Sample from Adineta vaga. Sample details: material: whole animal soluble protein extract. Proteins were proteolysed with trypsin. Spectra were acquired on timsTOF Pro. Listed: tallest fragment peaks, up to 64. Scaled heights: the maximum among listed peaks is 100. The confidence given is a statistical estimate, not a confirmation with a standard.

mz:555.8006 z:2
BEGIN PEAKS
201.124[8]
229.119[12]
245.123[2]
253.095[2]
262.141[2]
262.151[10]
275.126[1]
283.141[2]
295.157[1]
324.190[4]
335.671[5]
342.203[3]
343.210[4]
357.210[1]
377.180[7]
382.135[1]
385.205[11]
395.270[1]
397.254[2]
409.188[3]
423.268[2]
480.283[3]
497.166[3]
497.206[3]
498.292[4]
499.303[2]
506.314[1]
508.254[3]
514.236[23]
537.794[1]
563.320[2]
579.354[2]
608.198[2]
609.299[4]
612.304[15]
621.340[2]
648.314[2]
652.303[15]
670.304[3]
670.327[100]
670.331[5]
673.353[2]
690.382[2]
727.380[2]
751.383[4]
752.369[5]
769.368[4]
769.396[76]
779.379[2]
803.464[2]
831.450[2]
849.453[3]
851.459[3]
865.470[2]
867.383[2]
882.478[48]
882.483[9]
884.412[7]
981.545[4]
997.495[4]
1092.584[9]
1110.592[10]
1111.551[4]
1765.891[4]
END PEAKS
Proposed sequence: EVIVGVHDSR 99%
Molecular formula: C47H79N15O16
Calculated monoisotopic mass: 1109.5829 Da
Bonds covered: 8 of 9
Neutral mass: 1109.587 Da
Order not shown by the fragments: S9-R10
Ions assigned: 670.327 -> y6 | 769.396 -> y7 | 882.478 -> y8 | 514.236 -> y4 | 229.119 -> b2 | 385.205 -> y7²⁺ | 262.151 -> y2 | 1110.592 -> p | 201.124 -> a2 | 377.180 -> y3 | 752.369 -> y7-NH3 | 335.671 -> y6²⁺ | 324.190 -> b3-H2O | 981.545 -> y9 | 498.292 -> b5 | 751.383 -> y7-H2O | 480.283 -> b5-H2O | 342.203 -> b3 | 497.206 -> y4-NH3 | 849.453 -> b8 | 579.354 -> b6-H2O | 245.123 -> y2-NH3 | 253.095 -> internal-HD